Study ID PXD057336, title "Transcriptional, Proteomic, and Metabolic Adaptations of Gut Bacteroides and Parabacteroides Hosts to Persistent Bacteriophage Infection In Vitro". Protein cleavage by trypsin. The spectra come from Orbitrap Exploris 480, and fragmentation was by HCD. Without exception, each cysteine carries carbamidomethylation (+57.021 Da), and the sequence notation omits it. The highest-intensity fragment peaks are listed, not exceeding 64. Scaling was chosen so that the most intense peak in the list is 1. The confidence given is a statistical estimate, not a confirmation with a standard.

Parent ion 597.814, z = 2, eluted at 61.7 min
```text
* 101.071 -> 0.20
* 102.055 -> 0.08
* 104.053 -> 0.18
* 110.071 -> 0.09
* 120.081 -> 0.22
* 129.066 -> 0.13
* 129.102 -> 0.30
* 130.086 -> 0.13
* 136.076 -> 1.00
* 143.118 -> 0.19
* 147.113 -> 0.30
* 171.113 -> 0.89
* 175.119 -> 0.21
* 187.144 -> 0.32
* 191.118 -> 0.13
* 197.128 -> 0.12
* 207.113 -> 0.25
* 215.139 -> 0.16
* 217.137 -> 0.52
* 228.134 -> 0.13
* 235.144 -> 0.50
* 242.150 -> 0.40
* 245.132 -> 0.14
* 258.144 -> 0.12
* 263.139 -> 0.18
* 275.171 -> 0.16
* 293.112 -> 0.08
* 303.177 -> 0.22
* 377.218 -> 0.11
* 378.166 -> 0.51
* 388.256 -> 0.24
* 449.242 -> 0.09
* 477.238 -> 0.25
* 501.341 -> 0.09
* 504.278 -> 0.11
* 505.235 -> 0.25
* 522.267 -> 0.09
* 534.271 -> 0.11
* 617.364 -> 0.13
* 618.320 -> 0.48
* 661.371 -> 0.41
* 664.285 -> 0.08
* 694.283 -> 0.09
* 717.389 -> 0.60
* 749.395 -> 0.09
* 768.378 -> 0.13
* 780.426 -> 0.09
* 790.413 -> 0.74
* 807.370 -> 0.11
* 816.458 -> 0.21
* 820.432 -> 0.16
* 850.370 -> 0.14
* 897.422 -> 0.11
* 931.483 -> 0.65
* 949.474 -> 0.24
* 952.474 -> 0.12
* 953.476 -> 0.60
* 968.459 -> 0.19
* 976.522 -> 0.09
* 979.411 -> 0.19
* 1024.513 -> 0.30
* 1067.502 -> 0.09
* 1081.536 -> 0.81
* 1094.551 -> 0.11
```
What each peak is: 101.07 [imm Q], 102.06 [imm E], 129.07 [int GA], 129.10 [y1-H2O], 130.09 [y1-NH3], 136.08 [imm Y], 143.12 [a2], 147.11 [y1], 171.11 [b2], 242.15 [b3], 258.14 [y2-NH3], 275.17 [y2], 293.11 [int YE], 388.26 [y3], 477.24 [y7++], 501.34 [y4], 661.37 [y5], 694.28 [b6], 790.41 [y6], 807.37 [b7], 953.48 [y7], 1024.51 [y8], 1081.54 [y9]
Leading candidate: LGAYECILQK (0.99)
Molecular formula: C53H87N13O16S
Calculated monoisotopic mass: 1193.6114 Da
Bond coverage: 9 of 9
From protein: CTP synthase (pyrG, A0A6N2SFB1)